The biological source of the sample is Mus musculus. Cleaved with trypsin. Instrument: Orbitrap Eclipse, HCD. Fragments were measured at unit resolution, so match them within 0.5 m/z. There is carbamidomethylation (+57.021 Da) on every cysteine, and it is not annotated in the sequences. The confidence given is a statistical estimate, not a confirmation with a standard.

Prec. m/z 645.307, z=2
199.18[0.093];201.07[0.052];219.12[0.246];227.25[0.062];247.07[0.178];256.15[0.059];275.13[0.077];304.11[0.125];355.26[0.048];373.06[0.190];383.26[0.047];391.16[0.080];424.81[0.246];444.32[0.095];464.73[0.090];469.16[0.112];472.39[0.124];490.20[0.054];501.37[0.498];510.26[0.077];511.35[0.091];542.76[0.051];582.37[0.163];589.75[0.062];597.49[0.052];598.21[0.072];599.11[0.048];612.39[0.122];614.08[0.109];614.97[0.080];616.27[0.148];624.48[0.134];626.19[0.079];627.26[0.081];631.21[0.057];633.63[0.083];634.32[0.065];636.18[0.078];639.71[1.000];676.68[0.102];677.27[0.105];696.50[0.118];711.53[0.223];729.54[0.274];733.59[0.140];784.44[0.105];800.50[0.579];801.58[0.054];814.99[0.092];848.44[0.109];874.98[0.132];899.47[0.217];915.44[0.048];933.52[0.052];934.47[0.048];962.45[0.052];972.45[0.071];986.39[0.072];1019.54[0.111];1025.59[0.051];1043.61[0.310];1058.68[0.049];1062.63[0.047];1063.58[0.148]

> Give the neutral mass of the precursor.
A neutral mass of 1288.599 Da follows from (m/z − 1.00728) × 2.

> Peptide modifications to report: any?
No, nothing to report.

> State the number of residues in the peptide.
13 residues long.

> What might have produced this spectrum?
DMGSVALDPEAGK, very high, 99%

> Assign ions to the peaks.
- y3, 275.13
- y5, 501.37
- y6, 616.27
- y7, 729.54
- y8, 800.50
- y9, 899.47
- y11, 1043.61
- b2, 247.07
- b3, 304.11
- b4, 391.16
- b5, 490.20
- y11-H2O, 1025.59
- b4-H2O, 373.06
- a2, 219.12
- y8 isotope, 801.58

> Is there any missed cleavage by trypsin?
No, none.